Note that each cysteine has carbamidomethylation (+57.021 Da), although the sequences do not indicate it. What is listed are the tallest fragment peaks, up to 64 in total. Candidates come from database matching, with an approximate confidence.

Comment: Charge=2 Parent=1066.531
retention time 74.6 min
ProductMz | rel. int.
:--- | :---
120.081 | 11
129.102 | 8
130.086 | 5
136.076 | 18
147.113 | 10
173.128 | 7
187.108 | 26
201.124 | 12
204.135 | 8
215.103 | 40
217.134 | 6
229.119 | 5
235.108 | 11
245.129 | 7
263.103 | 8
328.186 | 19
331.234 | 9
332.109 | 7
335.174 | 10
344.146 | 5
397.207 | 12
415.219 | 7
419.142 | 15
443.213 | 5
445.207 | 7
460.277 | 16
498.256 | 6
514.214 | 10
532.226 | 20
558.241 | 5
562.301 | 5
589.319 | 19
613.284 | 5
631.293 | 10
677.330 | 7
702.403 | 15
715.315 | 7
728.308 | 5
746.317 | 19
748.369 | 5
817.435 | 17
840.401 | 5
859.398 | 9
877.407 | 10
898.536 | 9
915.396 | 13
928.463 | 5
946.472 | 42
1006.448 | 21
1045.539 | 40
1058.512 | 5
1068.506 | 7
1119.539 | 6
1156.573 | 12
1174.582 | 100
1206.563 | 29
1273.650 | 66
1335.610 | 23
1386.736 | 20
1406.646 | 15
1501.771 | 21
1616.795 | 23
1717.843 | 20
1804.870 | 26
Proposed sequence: DVISTDDLVEVEDLEEAIK (confident)
Chemical formula: C91H150N20O38
Calculated monoisotopic mass: 2131.0420 Da
Intensity explained: 70%
Bonds covered: 16 of 18
Residues whose order the peaks leave open: D1-V2, A17-I18
Matched peaks: 147.113 is y(1) | 331.234 is y(3) | 460.277 is y(4) | 589.319 is y(5) | 702.403 is y(6) | 817.435 is y(7) | 946.472 is y(8) | 1045.539 is y(9) | 1174.582 is y(10) | 1273.650 is y(11) | 1386.736 is y(12) | 1501.771 is y(13) | 1616.795 is y(14) | 1717.843 is y(15) | 1804.870 is y(16) | 215.103 is b(2) | 328.186 is b(3) | 415.219 is b(4) | 631.293 is b(6) | 746.317 is b(7) | 859.398 is b(8) | 129.102 is y(1)-H2O | 130.086 is y(1)-NH3 | 928.463 is y(8)-H2O | 1156.573 is y(10)-H2O | 397.207 is b(4)-H2O | 498.256 is b(5)-H2O | 613.284 is b(6)-H2O | 728.308 is b(7)-H2O | 187.108 is a(2) | 173.128 is IS-CO internal | 201.124 is IS internal | 229.119 is DL internal | 332.109 is TDD internal | 344.146 is DDL internal | 419.142 is STDD internal | 443.213 is DDLV internal

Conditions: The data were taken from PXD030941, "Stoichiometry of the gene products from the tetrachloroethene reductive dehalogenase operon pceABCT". The sample was digested using trypsin. MS instrument: Orbitrap Exploris 480.